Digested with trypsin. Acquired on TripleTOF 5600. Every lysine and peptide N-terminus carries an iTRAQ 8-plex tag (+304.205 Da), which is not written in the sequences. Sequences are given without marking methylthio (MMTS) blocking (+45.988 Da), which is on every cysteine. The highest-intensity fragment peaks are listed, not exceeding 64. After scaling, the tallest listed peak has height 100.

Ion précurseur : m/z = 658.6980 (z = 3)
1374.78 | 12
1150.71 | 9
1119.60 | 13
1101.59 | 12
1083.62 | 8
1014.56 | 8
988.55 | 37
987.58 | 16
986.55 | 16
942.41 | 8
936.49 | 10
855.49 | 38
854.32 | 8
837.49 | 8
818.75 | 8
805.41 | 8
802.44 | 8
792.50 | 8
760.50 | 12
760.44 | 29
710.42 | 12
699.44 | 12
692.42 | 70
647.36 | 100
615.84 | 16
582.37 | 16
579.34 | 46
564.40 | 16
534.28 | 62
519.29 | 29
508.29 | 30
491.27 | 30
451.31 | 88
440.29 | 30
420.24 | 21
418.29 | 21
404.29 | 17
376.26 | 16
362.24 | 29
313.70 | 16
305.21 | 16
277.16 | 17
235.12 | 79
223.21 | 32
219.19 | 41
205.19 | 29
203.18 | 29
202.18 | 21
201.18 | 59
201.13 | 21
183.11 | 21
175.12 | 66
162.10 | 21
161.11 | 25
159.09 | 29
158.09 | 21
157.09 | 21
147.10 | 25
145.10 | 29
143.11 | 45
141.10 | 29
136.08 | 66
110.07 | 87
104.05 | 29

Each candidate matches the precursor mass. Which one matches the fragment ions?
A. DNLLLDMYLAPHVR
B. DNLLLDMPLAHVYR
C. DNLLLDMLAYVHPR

A - DNLLLDMYLAPHVR. Ion matches (b and y): 11 for A, 8 for B and 9 for C.

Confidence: 99%
Matched peaks: 104.05 is immonium M, 110.07 is immonium H, 136.08 is immonium Y, 158.09 is y1-NH3, 175.12 is y1, 235.12 is int PH, 277.16 is int YL, 305.21 is cleaved tag, 420.24 is b1, 491.27 is y4-NH3, 508.29 is y4, 534.28 is b2, 579.34 is y5, 647.36 is b3, 692.42 is y6, 760.44 is b4, 855.49 is y7, 988.55 is b6, 1101.59 is b7-H2O, 1119.60 is b7